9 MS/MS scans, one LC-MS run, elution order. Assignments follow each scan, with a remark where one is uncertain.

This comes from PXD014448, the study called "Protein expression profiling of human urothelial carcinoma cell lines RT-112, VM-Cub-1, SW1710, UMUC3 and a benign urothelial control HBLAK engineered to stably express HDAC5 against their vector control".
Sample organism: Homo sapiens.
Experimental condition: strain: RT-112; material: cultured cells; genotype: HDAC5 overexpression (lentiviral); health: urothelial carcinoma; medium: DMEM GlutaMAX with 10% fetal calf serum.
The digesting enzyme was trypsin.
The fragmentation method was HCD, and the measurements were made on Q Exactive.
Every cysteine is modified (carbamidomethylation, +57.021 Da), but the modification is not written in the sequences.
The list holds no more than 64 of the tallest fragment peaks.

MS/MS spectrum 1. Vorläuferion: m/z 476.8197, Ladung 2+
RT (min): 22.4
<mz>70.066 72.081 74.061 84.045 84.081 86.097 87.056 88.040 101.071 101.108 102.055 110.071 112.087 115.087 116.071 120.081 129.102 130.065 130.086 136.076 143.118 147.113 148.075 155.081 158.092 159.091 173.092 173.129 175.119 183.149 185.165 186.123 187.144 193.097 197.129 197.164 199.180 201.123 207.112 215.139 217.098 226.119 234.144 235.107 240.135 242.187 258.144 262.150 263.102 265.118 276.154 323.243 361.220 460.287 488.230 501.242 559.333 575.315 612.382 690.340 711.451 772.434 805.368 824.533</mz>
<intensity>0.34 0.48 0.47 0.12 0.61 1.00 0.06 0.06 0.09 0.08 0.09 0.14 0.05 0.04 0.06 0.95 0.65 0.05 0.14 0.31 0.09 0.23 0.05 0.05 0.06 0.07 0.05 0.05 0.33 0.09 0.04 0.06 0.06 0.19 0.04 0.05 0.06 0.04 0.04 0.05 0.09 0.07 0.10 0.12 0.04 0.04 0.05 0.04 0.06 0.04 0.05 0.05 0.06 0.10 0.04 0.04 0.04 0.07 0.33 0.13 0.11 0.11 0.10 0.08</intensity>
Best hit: KLVPQLVR 65%
Labelled peaks: 70.07 = imm. P | 72.08 = imm. V | 84.05 = imm. Q-NH3 | 84.08 = imm. K-NH3 | 86.10 = imm. L/I | 101.07 = imm. Q | 101.11 = a1 | 112.09 = imm. R-NH3 | 158.09 = y1-NH3 | 175.12 = y1 | 242.19 = b2 | 323.24 = b3-H2O | 612.38 = y5 | 711.45 = y6 | 824.53 = y7

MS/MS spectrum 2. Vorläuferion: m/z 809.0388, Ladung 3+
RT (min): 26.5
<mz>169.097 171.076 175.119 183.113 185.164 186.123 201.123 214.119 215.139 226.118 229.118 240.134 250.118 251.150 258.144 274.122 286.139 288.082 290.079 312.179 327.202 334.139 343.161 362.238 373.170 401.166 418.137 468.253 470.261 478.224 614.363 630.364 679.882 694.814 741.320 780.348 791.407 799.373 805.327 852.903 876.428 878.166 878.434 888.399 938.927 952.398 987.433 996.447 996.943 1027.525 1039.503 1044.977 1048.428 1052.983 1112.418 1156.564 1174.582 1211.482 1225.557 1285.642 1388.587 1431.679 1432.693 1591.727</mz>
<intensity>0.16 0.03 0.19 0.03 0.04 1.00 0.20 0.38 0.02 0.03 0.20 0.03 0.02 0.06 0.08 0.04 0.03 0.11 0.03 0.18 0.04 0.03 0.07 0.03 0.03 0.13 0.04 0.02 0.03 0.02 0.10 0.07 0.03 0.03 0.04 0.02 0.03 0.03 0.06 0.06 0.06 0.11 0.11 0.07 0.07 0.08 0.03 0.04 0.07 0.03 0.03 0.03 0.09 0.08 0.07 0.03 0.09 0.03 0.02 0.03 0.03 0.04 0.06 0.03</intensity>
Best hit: no confident match

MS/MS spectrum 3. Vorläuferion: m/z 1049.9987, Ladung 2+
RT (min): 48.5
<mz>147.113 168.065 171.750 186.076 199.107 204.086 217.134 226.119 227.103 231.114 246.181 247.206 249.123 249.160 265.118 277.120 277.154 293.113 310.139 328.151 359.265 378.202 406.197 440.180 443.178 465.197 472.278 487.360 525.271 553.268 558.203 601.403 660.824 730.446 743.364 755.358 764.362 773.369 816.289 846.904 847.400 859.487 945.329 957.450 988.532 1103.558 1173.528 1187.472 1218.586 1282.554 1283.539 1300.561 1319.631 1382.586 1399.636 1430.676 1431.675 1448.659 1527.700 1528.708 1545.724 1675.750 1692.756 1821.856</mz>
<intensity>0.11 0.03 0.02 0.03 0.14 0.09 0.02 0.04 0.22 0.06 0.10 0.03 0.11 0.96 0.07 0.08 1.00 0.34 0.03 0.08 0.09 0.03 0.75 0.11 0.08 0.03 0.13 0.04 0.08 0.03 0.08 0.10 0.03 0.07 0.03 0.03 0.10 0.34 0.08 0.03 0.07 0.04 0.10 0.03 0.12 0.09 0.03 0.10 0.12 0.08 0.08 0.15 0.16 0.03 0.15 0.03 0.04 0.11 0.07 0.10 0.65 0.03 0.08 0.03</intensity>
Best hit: not identified
Some peaks fit a peptide that may have been co-isolated: IYEFPETDDEEENKLVK, charge 2, m/z 1049.49; its peaks: 147.11 = y1 | 246.18 = y2 | 277.15 = b2 | 359.27 = y3 | 406.20 = b3 | 487.36 = y4 | 553.27 = b4 | 601.40 = y5 | 730.45 = y6 | 859.49 = y7 | 988.53 = y8 | 1103.56 = y9 | 1218.59 = y10 | 1319.63 = y11 | 1545.72 = y13

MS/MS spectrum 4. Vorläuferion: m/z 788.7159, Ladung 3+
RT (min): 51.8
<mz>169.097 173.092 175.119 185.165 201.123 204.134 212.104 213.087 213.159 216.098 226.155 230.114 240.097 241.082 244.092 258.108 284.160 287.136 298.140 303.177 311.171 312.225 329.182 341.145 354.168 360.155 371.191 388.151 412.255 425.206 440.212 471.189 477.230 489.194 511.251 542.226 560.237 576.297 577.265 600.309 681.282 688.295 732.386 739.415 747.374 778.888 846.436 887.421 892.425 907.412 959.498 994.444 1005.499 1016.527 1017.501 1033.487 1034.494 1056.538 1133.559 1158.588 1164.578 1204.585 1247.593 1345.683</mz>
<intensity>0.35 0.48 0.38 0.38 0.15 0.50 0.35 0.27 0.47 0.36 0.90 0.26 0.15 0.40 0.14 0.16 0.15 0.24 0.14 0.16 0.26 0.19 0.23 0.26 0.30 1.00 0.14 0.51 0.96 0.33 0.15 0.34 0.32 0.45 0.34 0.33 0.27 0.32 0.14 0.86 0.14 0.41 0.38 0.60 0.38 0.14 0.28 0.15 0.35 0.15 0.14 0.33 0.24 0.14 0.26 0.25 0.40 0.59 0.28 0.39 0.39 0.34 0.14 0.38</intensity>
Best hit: no reliable match

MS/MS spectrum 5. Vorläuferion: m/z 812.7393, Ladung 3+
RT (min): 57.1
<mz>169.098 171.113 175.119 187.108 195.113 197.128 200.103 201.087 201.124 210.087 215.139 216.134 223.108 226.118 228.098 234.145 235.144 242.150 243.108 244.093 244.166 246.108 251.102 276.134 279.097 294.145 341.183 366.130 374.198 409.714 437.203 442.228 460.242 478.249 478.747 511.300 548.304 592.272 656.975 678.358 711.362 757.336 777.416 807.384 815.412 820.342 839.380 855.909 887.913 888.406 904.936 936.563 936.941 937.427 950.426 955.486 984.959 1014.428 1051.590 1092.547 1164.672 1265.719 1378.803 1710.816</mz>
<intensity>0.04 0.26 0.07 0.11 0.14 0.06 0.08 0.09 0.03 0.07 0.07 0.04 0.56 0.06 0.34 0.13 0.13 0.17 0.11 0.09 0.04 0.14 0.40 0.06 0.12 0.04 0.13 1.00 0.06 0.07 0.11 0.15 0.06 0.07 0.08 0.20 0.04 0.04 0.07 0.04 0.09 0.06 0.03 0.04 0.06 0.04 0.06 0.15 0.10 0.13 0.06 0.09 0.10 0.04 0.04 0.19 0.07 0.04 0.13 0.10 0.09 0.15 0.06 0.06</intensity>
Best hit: not identified

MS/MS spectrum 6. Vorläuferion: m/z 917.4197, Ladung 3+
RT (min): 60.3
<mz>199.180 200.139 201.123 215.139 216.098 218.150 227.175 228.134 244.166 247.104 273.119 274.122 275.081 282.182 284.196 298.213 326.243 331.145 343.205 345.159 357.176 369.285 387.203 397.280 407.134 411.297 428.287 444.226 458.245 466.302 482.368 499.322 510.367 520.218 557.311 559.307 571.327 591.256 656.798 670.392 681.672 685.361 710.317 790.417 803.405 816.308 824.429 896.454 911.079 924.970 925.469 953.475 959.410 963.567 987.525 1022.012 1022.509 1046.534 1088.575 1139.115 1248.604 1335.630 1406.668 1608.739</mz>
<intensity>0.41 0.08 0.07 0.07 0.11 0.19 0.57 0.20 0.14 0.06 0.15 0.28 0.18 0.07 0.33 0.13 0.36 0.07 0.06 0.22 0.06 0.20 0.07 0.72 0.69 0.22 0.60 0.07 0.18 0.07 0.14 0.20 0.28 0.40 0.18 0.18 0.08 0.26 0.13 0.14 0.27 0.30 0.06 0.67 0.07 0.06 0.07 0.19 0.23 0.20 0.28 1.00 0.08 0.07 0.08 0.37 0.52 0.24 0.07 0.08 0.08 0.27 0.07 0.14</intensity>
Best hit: unassigned

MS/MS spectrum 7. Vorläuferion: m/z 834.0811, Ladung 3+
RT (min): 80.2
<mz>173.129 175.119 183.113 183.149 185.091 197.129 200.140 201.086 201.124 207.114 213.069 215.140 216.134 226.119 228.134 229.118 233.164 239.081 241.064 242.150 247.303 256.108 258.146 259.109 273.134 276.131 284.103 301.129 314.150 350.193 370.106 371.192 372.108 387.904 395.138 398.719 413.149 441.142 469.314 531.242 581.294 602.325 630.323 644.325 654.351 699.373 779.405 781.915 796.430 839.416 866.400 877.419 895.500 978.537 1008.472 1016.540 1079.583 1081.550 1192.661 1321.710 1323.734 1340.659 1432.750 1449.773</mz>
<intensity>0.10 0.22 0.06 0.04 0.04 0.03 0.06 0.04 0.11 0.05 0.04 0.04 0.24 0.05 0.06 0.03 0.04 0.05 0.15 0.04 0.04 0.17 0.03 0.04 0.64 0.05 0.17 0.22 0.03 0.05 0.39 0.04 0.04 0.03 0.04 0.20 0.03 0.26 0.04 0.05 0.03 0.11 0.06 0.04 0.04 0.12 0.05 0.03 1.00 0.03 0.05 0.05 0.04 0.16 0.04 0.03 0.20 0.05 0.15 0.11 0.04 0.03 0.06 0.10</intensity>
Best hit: unassigned

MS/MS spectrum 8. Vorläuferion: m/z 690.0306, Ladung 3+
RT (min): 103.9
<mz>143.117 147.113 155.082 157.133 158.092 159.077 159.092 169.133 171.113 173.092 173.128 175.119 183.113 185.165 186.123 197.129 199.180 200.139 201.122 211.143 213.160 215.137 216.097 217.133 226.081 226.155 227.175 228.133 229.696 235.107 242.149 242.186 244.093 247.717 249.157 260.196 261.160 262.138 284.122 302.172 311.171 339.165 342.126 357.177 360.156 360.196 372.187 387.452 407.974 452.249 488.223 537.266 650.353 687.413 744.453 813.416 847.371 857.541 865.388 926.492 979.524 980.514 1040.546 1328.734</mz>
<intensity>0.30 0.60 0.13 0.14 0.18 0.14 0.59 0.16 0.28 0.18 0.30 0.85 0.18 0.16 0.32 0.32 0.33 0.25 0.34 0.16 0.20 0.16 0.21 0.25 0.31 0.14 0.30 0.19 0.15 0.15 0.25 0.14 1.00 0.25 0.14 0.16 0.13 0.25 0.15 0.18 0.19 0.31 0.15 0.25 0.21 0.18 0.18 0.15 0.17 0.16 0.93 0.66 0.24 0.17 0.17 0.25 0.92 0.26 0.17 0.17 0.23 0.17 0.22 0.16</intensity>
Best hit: no reliable match

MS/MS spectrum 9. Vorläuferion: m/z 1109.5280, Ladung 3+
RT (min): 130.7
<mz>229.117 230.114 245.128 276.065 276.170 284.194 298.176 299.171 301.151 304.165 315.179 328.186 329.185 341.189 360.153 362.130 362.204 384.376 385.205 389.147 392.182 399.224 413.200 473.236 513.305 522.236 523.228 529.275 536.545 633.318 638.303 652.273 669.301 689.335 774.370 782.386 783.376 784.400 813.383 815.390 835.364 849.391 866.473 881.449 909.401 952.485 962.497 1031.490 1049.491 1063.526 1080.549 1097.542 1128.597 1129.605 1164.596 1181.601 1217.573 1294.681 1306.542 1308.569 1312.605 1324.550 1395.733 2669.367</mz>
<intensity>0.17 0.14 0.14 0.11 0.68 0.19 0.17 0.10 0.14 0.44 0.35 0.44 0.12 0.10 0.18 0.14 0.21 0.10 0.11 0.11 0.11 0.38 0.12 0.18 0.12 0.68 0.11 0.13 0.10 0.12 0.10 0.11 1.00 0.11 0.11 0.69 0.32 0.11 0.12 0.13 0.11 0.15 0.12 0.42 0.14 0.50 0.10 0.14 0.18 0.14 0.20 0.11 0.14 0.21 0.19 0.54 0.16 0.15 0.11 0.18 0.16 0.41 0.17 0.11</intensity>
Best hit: not identified